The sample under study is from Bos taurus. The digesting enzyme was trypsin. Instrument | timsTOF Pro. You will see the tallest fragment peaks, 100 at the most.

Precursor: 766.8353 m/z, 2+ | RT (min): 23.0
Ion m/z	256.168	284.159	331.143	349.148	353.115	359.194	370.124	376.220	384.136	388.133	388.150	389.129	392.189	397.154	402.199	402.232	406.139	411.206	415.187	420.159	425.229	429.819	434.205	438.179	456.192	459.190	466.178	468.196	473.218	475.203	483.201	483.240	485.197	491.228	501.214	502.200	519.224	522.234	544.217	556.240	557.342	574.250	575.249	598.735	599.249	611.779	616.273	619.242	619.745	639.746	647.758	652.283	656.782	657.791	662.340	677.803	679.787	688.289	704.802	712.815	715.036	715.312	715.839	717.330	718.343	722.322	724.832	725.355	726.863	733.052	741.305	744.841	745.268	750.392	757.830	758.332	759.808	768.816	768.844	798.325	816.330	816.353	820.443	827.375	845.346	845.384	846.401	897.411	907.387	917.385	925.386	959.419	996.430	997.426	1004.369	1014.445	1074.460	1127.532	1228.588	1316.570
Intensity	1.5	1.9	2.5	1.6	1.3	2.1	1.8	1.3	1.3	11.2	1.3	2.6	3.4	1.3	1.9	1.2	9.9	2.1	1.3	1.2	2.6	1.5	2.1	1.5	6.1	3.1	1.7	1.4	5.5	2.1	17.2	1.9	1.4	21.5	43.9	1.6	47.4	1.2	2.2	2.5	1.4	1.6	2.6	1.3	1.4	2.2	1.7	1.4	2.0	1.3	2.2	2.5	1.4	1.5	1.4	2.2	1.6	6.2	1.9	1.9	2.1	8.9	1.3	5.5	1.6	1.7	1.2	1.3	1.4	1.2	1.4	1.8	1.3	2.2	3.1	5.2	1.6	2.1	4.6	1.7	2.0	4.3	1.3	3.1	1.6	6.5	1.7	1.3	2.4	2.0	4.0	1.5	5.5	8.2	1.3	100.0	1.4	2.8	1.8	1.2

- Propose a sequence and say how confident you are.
  #1 GC[Carbamidomethyl]STLPTQNDGPSQA (prob. 99%)

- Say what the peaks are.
  y10: 1014.445
b5: 519.224
b5-H2O: 501.214
a5: 491.228
b4-H2O: 388.133
b4: 406.139
y10-NH3: 997.426
b8: 845.384
y7: 688.289
b7: 717.330
y10-H2O: 996.430
prec-NH3 2+: 758.332
y8: 816.353
prec-H2O 2+: 757.830
b8-H2O: 827.375
y11: 1127.532
y6-H2O: 556.240
y9: 917.385
y4: 402.199
y12: 1228.588
b6: 616.273
y8-H2O: 798.325
y6: 574.250
b9: 959.419
b10: 1074.460

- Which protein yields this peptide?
  Polymeric immunoglobulin receptor (PIGR, F1MR22), residues 501 to 515.

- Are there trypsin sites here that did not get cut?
  No missed cleavages.